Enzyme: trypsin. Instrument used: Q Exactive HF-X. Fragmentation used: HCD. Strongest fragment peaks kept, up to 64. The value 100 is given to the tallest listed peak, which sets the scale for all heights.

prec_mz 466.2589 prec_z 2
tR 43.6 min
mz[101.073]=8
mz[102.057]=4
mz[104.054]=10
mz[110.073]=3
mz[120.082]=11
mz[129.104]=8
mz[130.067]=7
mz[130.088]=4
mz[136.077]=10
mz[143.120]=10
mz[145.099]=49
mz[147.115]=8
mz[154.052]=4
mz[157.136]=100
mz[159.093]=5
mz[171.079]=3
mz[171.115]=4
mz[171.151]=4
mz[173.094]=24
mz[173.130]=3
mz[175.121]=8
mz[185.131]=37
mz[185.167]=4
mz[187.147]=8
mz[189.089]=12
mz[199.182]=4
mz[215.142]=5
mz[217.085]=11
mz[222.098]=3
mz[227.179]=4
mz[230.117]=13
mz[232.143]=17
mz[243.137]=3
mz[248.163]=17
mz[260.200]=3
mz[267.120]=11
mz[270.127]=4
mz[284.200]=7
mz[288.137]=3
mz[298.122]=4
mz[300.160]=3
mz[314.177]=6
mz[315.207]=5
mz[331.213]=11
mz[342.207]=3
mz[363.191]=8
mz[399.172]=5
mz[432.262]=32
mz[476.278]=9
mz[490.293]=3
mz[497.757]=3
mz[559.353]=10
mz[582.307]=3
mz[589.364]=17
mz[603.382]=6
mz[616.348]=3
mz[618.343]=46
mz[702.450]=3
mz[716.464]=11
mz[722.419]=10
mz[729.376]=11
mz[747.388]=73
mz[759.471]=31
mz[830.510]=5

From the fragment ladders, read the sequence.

Precursor m/z 466.2589 at 2+ works out to 930.503 Da neutral mass.

For the y series, read from the C-terminus and start from water plus a proton (19.018):
y1 175.121: +156.103 = R
y2 232.143: +57.022 = G
y3 331.213: +99.070 = V
y4 432.262: +101.049 = T
y5 618.343: +186.081 = W
y6 747.388: +129.045 = E
Interval from the last y ion to the full peptide (MH+): 184.12 = a gap, perhaps A + L/I

In the b series, reading runs from the N-terminus and begins at a proton (1.007):
b2 185.131: +184.124 = a gap, perhaps A + L/I
b3 314.177: +129.046 = E

Combined: <gap 184.124>EWTVGR. These steps give only the mass of each gap.

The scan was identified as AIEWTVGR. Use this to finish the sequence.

- AI: calculated 184.121, observed 184.124
The peptide's calculated mass is 930.492 Da.

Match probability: 99%
Explained peaks: 102.057 [imm E] | 157.136 [a2] | 159.093 [imm W] | 175.121 [y1] | 185.131 [b2] | 215.142 [IE-28 internal] | 232.143 [y2] | 243.137 [IE internal] | 270.127 [WT-18 internal] | 288.137 [WT internal] | 314.177 [b3] | 331.213 [y3] | 432.262 [y4] | 618.343 [y5] | 729.376 [y6-18] | 747.388 [y6]
Looks chimeric with: TAGILLDTK, 2+, precursor 466.28. Ions: 147.115 [y1] | 173.094 [b2] | 230.117 [b3] | 248.163 [y2] | 363.191 [y3] | 476.278 [y4] | 589.364 [y5] | 702.450 [y6] | 759.471 [y7] | 830.510 [y8]